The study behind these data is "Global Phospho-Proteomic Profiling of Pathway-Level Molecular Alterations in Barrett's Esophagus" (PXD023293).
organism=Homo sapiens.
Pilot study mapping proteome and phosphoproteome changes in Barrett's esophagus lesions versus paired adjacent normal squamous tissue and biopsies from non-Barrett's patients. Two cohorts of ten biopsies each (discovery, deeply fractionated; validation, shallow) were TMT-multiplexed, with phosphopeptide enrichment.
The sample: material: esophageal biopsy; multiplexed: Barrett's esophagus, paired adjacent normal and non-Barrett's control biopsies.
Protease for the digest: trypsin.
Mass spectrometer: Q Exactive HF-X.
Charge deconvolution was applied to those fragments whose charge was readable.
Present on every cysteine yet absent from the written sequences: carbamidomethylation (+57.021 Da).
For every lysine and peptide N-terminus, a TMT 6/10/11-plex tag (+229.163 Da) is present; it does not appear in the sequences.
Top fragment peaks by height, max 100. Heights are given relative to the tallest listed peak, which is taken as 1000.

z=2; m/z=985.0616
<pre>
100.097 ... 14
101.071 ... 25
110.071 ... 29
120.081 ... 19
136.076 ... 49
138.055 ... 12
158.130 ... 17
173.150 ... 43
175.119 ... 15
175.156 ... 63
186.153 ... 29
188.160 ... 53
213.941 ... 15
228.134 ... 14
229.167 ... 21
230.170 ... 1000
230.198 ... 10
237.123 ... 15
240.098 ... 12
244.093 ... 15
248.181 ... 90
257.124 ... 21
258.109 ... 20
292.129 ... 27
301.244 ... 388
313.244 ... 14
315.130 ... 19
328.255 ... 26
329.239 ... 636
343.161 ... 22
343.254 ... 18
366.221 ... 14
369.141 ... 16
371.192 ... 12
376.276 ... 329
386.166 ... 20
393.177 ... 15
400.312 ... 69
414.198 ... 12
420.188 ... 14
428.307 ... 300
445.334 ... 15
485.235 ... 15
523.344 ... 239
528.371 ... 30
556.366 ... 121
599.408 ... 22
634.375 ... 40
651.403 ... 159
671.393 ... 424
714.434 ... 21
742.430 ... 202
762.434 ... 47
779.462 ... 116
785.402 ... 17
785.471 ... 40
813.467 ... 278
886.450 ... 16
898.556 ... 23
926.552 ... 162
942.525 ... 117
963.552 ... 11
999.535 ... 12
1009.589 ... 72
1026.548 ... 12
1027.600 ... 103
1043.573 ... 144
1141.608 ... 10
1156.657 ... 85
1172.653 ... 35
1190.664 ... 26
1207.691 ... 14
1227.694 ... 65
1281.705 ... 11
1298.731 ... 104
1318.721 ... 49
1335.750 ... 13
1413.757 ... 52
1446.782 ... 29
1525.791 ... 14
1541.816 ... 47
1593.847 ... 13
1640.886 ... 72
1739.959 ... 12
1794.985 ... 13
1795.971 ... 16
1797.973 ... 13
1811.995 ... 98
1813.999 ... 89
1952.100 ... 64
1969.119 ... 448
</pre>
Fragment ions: y1 +K (376.28); y2 +F (523.34); y3 +Q (651.40); y4 +Q (779.46); y5 +Y (942.53); y6 +T (1043.57); y7 +L (1156.66); y8 +A (1227.69); y9 +A (1298.73); y10 +D (1413.76); y11 +Q (1541.82); y12 +V (1640.89); b1 +V (329.24); b2 +V (428.31); b3 +Q (556.37); b4 +D (671.39); b5 +A (742.43); b6 +A (813.47); b7 +L (926.55); b8 +T (1027.60); b9 +Y (1190.66); b10 +Q (1318.72); b11 +Q (1446.78); b12 +F (1593.85); y3-NH3 (634.38); y4-NH3 (762.43); y6-NH3 (1026.55); y9-NH3 (1281.71); b8-H2O (1009.59); b9-H2O (1172.65); a1 (301.24); a2 (400.31); a3 (528.37); a5 (714.43); a6 (785.47); a7 (898.56); p (1969.12); internal-VQ (228.13); internal-QD (244.09); internal-QQ (257.12); internal-DAA (258.11); internal-YQ (292.13); internal-QDA (315.13); internal-VQD (343.16); internal-DAAL (371.19); internal-QDAA (386.17); internal-TYQ (393.18); internal-VQDA (414.20); internal-YQQ (420.19); Q immonium (101.07); F immonium (120.08); Y immonium (136.08); cleaved tag (230.17)
Top hit: VVQDAALTYQQFK - confident
Modifications: only the fixed ones | Elemental formula: C85[13C]8H147N19[15N]2O25 | Calculated monoisotopic mass: 1968.1086 Da | Precursor mass error: +0.0 ppm | Bonds covered: 12 of 12 | Protein: Envoplakin (EVPL, Q92817) | Residues whose order the peaks leave open: none